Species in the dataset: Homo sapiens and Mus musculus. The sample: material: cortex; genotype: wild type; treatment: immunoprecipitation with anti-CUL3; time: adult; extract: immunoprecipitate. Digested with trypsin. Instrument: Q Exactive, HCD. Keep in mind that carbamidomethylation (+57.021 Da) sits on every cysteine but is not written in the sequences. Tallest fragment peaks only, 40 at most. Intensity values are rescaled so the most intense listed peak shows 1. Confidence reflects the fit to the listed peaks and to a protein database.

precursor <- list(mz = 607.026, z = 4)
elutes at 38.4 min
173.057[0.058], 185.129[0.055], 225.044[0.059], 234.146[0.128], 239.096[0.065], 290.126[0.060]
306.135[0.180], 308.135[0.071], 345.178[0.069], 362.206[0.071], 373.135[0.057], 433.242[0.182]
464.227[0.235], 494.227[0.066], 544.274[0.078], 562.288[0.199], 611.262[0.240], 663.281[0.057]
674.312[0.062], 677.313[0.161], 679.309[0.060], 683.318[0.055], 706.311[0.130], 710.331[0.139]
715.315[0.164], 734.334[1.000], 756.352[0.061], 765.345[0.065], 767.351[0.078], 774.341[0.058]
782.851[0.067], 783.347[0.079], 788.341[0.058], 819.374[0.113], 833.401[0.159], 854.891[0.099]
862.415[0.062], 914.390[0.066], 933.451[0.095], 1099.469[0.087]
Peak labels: 234.146 (y2 +SK); 362.206 (y3 +Q); 433.242 (y4 +A); 562.288 (y5 +E); 677.313 (y6 +D); 734.334 (y7 +G); 833.401 (y8 +V); 756.352 (y14^2); 308.135 (b2 +(ac)-HQ); 464.227 (b4 +GV); 611.262 (b5 +M(ox)); 306.135 (b5^2); 710.331 (b6 +V); 767.351 (b7 +G); 914.390 (b8 +M(ox)); 1099.469 (b10 +GQ); 715.315 (b13^2 +KDS); 345.178 (y3-NH3); 544.274 (y5-H2O); 290.126 (b2-H2O); 663.281 (b12-NH3^2); 706.311 (b13-H2O^2); 788.341 (b14-NH3^2); 173.057 (internal GD); 373.135 (internal GDEA); 494.227 (internal KDSY)
Best match: (ac)-HQGVM(ox)VGM(ox)GQKDSYVGDEAQSK
Estimated probability: 0.99
Share of listed intensity explained: 80%
Backbone bonds with an ion: 15 of 21
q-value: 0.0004
Observed mass: 2424.075 Da
Residues whose order the peaks leave open: H1-Q2, G3-V4, G9-Q10, K11-S13, S21-K22